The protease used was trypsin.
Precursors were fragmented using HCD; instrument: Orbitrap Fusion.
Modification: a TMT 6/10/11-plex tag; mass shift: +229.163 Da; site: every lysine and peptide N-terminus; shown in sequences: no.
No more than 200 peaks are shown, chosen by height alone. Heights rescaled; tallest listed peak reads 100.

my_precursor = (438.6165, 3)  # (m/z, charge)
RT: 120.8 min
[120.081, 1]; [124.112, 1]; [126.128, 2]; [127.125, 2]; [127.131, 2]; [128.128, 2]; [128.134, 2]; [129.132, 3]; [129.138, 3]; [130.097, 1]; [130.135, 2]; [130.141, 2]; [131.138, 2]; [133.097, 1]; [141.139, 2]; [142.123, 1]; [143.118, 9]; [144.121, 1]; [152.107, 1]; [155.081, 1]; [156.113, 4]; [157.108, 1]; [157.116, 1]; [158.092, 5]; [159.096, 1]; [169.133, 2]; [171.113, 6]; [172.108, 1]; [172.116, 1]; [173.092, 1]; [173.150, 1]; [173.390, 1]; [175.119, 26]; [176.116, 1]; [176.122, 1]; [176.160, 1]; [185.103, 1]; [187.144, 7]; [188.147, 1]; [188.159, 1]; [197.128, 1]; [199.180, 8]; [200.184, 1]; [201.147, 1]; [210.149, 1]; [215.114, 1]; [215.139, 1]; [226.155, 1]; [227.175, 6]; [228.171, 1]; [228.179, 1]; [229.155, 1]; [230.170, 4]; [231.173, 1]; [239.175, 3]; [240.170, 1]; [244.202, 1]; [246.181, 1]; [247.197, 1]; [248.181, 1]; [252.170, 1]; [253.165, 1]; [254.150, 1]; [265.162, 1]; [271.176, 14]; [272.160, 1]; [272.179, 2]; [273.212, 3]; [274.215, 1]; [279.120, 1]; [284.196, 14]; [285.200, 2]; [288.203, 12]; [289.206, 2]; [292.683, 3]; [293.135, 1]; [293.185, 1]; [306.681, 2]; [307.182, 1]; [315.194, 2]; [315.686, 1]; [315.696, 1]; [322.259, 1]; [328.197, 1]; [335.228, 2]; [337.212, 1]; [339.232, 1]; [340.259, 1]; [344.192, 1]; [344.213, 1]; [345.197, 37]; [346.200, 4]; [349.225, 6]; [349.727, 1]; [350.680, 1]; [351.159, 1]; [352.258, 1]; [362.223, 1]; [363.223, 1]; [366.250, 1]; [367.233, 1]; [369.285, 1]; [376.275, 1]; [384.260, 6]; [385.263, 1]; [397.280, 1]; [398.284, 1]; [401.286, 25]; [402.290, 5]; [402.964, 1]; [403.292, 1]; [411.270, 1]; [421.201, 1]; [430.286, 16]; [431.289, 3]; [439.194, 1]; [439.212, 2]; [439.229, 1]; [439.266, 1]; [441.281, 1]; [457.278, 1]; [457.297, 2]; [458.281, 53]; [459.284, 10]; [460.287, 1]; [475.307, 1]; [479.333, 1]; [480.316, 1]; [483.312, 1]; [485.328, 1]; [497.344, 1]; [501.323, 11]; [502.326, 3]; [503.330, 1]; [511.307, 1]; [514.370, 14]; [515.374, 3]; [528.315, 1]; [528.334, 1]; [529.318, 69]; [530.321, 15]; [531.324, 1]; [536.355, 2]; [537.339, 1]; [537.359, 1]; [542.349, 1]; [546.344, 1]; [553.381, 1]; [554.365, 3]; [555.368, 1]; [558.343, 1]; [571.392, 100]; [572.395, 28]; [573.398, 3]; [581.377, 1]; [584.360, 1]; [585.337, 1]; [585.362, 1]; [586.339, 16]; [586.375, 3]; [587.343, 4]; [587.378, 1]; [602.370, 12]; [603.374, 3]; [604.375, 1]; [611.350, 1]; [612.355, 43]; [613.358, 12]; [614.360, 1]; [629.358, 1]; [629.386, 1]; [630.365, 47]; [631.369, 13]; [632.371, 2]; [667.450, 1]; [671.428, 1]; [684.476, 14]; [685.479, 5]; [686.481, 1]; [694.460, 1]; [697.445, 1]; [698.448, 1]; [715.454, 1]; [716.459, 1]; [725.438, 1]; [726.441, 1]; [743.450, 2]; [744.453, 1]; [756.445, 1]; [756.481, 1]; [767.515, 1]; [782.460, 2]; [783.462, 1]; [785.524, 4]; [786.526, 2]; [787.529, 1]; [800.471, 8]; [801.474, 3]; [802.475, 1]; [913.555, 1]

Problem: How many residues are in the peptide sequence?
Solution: Its length is 10 residues.

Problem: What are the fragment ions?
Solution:
175.119: y1 +R
288.203: y2 +L
401.286: y3 +L
201.147: y3++
514.370: y4 +L
571.392: y5 +G
684.476: y6 +I
785.524: y7 +T
485.328: y9++ +LA
345.197: b1 +D
458.281: b2 +L
529.318: b3 +A
630.365: b4 +T
743.450: b5 +I
800.471: b6 +G
913.555: b7 +L
157.108: y1-H2O
158.092: y1-NH3
271.176: y2-NH3
384.260: y3-NH3
497.344: y4-NH3
554.365: y5-NH3
667.450: y6-NH3
767.515: y7-H2O
511.307: b3-H2O
612.355: b4-H2O
725.438: b5-H2O
782.460: b6-H2O
430.286: a2
501.323: a3
602.370: a4
715.454: a5
143.118: int IG-CO
155.081: int AT-H2O
171.113: int IG
173.092: int AT
187.144: int TI-CO
197.128: int TI-H2O
199.180: int LL-CO
215.139: int TI
227.175: int LL
254.150: int TIG-H2O
272.160: int TIG
284.196: int IGL
340.259: int LLL
397.280: int IGLL
230.170: intact tag
126.128: reporter ion
127.125: reporter ion
127.131: reporter ion
128.128: reporter ion
128.134: reporter ion
129.132: reporter ion
129.138: reporter ion
130.135: reporter ion
130.141: reporter ion
131.138: reporter ion
144.121: int IG-CO isotope
159.096: y1-NH3 isotope
172.116: int IG isotope
176.122: y1 isotope
188.147: int TI-CO isotope
200.184: int LL-CO isotope
228.179: int LL isotope
231.173: intact tag isotope
272.179: y2-NH3 isotope
285.200: int IGL isotope
289.206: y2 isotope
346.200: b1 isotope
385.263: y3-NH3 isotope
398.284: int IGLL isotope
402.290: y3 isotope
403.292: y3 2nd isotope
431.289: a2 isotope
459.284: b2 isotope
460.287: b2 2nd isotope
502.326: a3 isotope
503.330: a3 2nd isotope
515.374: y4 isotope
530.321: b3 isotope
531.324: b3 2nd isotope
555.368: y5-NH3 isotope
572.395: y5 isotope
573.398: y5 2nd isotope
603.374: a4 isotope
604.375: a4 2nd isotope
613.358: b4-H2O isotope
614.360: b4-H2O 2nd isotope
631.369: b4 isotope
632.371: b4 2nd isotope
685.479: y6 isotope
686.481: y6 2nd isotope
716.459: a5 isotope
726.441: b5-H2O isotope
744.453: b5 isotope
783.462: b6-H2O isotope
786.526: y7 isotope
787.529: y7 2nd isotope
801.474: b6 isotope
802.475: b6 2nd isotope

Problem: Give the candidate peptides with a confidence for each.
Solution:
- DLATIGLLLR - 99%

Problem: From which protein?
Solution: Titin (sls, Q9I7U4), residues 7463 to 7472.

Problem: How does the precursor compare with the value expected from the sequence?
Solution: Theory gives m/z 438.6167; the error is then -0.3 ppm.

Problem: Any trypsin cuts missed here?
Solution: No missed sites.